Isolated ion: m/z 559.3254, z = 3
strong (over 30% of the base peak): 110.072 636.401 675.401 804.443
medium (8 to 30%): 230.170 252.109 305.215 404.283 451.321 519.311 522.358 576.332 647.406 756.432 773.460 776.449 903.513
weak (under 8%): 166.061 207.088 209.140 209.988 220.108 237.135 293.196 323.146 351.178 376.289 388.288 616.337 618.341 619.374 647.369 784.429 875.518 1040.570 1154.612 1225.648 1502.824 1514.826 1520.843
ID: (tmtpro)-VQPQQPGDAK(tmtpro) - highly likely, 90%
Precursor mass error: -0.4 ppm
Bonds covered: 3 of 9
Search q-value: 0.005
Observed mass: 1674.954 Da
Order taken from the database: Q2-D8
Explained peaks: 305.215 whole tag, 376.289 a1, 404.283 b1, 451.321 y1, 522.358 y2, 619.374 y3-H2O, 1154.612 b8, 1225.648 b9

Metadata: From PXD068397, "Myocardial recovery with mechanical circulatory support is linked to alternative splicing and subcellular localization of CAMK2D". Organism of origin: Homo sapiens. Protein cleavage by trypsin. Acquisition instrument: Q Exactive HF-X. Charge deconvolution was applied to those fragments whose charge was readable.